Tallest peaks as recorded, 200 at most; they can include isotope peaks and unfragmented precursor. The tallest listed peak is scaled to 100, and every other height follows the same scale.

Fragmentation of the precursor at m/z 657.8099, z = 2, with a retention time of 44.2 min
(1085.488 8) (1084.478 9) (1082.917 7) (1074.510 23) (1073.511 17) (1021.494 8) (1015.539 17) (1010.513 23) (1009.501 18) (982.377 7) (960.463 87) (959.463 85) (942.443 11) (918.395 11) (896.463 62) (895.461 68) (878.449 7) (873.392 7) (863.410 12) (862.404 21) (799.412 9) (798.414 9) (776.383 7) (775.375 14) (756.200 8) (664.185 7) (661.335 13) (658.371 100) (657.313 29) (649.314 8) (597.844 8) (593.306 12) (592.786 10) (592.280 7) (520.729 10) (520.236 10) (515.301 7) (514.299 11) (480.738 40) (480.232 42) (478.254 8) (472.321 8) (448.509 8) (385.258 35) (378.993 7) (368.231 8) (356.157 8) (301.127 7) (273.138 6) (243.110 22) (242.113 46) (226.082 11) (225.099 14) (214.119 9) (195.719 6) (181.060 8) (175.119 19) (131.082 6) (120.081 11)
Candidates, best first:
#1 [Acetyl]-AQNPSNM[Oxidation]EPLR (confidence 0.99)
Modifications: acetylation on the N-terminus and oxidation on M7
Molecular formula: C53H87N17O20S
Precursor mass error: +1.4 ppm
Matched intensity: 67%
Bonds covered: 8 of 10
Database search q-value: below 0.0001
Observed mass: 1313.605 Da
Order not fixed by the main ion series: A1-Q2, P9-L10
Matched peaks: y1 175.119 | a2 214.119 | b2 242.113 | QN internal 243.110 | b3 356.157 | y3-NH3 368.231 | y3 385.258 | y8^2 480.232 | y8^2 iso1 480.738 | y4 514.299 | y4 iso1 515.301 | y10-H2O^2 592.280 | y10-H2O^2 iso1 592.786 | y5 661.335 | y6 775.375 | y6 iso1 776.383 | y7-CH4SO 798.414 | y7-CH4SO iso1 799.412 | y7 862.404 | y7 iso1 863.410 | y8-CH4SO 895.461 | y8-CH4SO iso1 896.463 | y8-NH3 942.443 | y8 959.463 | y8 iso1 960.463 | y9-CH4SO 1009.501 | y9-CH4SO iso1 1010.513 | y9 1073.511 | y9 iso1 1074.510

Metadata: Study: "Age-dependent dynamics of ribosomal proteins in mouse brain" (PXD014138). Organism of origin: Mus musculus. Recorded for this sample: strain: CD-1 IGS. The sample was digested using trypsin. Spectrometer: Orbitrap Fusion.